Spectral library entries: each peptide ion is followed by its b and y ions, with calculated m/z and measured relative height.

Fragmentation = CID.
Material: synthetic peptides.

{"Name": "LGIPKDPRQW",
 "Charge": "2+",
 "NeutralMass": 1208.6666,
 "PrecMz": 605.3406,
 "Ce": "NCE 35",
 "Mz": [205.097,463.746,503.296,509.345,520.288,548.799,586.310,624.372,701.337,829.432,926.484],
 "height": [1,40,4,3,3,1,100,57,3,1,8],
 "ann": ["y1","y7++","b9++","b5","y8++","y9++","y4","b6","y5","y6","y7"]}

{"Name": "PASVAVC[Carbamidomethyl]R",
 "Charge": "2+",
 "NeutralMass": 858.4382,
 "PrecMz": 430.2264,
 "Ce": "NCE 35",
 "Mz": [169.097,175.119,256.129,335.150,355.198,381.700,434.218,505.255,525.303,604.324,685.334,691.356,762.393],
 "height": [13,4,11,5,26,3,1,100,3,9,3,43,9],
 "ann": ["b2","y1","b3","y2","b4","y7++","y3","y4","b6","y5","b7","y6","y7"]}

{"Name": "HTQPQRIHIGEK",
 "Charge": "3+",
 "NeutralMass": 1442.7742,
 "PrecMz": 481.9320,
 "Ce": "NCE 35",
 "Mz": [147.113,239.114,333.177,446.261,464.225,490.785,499.768,539.312,556.310,583.320,584.820,603.341,649.342,653.865],
 "height": [4,12,12,12,8,16,24,32,12,4,8,28,100,84],
 "ann": ["y1","b2","y3","y4","b4","y8++","b8++","y9++","b9++","y5","b10++","y10++","b11++","y11++"]}

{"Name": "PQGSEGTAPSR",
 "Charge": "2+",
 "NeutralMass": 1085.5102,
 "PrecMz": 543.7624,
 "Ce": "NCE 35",
 "Mz": [175.119,226.119,283.140,359.204,370.172,430.241,431.207,495.236,499.215,531.289,556.236,588.310,717.353,728.321,804.385,861.406,912.406,989.465],
 "height": [2,21,3,17,2,11,2,13,12,33,3,27,14,4,7,100,2,10],
 "ann": ["y1","b2","b3","y3","b4","y4","y9++","y10++","b5","y5","b6","y6","y7","b8","y8","y9","b10","y10"]}

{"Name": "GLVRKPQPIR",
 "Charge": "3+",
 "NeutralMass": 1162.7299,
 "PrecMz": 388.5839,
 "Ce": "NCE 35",
 "Mz": [144.605,171.113,175.119,193.132,213.645,257.161,270.181,277.692,288.203,305.687,326.219,369.735,385.256,426.282,438.774,447.785,495.316,497.319,513.314,553.861,554.377,610.367,738.462,779.489],
 "height": [3,11,36,4,1,2,2,9,5,18,10,37,2,13,1,30,11,100,5,4,28,11,2,3],
 "ann": ["y2++","b2","y1","y3++","b4++","y4++","b3","b5++","y2","y5++","b6++","y6++","y3","b4","b8++","y7++","b9++","y8++","y4","y9++","b5","y5","y6","b7"]}

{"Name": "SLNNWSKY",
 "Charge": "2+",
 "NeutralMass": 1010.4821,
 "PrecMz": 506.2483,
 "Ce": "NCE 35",
 "Mz": [182.081,201.123,310.176,315.166,397.208,406.190,415.711,429.209,462.732,583.287,615.289,697.330,702.321,811.373,830.416],
 "height": [49,27,25,3,35,18,14,11,4,19,28,20,22,100,77],
 "ann": ["y1","b2","y2","b3","y3","y6++","b7++","b4","y7++","y4","b5","y5","b6","y6","b7"]}

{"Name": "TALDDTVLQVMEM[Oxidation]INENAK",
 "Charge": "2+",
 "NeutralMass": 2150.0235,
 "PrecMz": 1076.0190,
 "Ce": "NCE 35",
 "Mz": [332.193,401.203,461.235,516.230,548.244,575.278,597.778,617.278,661.808,688.362,716.346,718.350,767.884,818.408,829.430,835.398,875.921,933.435,957.489,964.440,989.977,1025.495,1056.557,1095.481,1187.598,1194.549,1316.640,1322.608,1435.692,1463.676,1534.760,1576.760,1635.808,1690.803,1750.835,1819.845,1865.862,1933.888,1978.946],
 "height": [8,3,12,7,1,39,3,7,3,27,22,4,4,5,19,34,4,3,24,54,13,8,54,100,17,79,12,63,72,15,11,26,6,8,4,13,1,5,3],
 "ann": ["y3","b4","y4","b5","y9++","y5","y10++","b6","y11++","y6","b7","y12++","y13++","y14++","b8","y7","y15++","y16++","b9","y8","y17++","y18++","b10","y9","b11","y10","b12","y11","y12","b13","y13","b14","y14","b15","y15","b16","y16","b17","y17"]}